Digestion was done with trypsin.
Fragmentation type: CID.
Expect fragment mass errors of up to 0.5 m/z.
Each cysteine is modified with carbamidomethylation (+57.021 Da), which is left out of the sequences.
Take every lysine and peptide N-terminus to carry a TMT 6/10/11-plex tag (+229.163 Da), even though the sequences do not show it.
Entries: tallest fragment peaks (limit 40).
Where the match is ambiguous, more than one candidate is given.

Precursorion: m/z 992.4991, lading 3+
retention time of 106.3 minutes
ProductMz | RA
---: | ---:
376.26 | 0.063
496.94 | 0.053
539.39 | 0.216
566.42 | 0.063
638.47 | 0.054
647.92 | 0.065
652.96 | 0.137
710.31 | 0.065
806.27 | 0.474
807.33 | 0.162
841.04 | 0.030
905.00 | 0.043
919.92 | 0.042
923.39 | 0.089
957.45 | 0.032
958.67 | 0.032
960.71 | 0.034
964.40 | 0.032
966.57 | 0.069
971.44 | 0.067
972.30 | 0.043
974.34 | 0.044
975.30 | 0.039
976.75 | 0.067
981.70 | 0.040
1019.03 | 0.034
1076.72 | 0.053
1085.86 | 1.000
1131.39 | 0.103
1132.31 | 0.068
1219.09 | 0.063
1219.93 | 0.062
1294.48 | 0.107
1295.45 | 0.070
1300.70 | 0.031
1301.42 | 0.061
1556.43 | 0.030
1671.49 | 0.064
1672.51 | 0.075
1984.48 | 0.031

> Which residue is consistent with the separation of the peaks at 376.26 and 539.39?
Subtraction gives 163.13, which matches the residue mass of tyrosine (Y) (163.06).

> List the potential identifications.
CCQNILLYFDDPSQWPAVYK 0.99

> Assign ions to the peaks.
376.26 = y1, 539.39 = y2, 638.47 = y3, 806.27 = y5, 496.94 = y6++, 652.96 = y9++, 710.31 = y10++, 923.39 = y13++, 1131.39 = b7, 1294.48 = b8, 1556.43 = b10, 1671.49 = b11, 1085.86 = b15++, 1219.09 = b18++, 1300.70 = b19++, 974.34 = y6-H2O, 807.33 = y5 iso1, 1132.31 = b7 iso1, 1295.45 = b8 iso1, 1672.51 = b11 iso1

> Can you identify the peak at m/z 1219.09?
The signal at m/z 1219.09 corresponds to b18++, namely the first 18 residues (CCQNILLYFDDPSQWPAV), charge 2+.